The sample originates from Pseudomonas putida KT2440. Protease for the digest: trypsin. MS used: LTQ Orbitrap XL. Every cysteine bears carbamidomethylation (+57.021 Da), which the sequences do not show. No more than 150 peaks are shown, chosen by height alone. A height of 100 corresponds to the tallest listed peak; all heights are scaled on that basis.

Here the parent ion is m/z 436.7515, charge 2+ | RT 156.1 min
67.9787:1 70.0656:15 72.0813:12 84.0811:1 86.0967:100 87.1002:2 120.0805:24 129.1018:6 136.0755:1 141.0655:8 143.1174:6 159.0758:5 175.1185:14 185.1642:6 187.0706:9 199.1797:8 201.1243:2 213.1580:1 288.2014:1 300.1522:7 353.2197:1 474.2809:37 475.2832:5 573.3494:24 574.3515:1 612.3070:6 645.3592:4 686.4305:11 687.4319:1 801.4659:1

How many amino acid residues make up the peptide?
Its length is 7 residues.

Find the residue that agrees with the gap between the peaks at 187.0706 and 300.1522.
Difference 113.0816, in line with leucine or isoleucine (L/I) (residue mass 113.0841).

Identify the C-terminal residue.
The residue is arginine (R).

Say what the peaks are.
175.12 y(1) +R
288.20 y(2) +L
474.28 y(3) +W
573.35 y(4) +V
686.43 y(5) +L
801.47 y(6) +D
187.07 b(2) +AD
300.15 b(3) +L
159.08 a(2)
185.16 LV-CO internal
213.16 LV internal
72.08 V immonium
86.10 L/I immonium
87.10 L/I immonium iso1
475.28 y(3) iso1
574.35 y(4) iso1
687.43 y(5) iso1

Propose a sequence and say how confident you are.
  ADLVWLR [near certain, 99%]

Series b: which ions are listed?
b2 and b3.

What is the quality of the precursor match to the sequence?
The calculated m/z is 436.7531, so the error is -3.6 ppm.

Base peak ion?
At m/z 86.0967: L/I immonium, corresponding to the immonium ion of leucine or isoleucine.

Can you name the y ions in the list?
y1, y2, y3, y4, y5 and y6.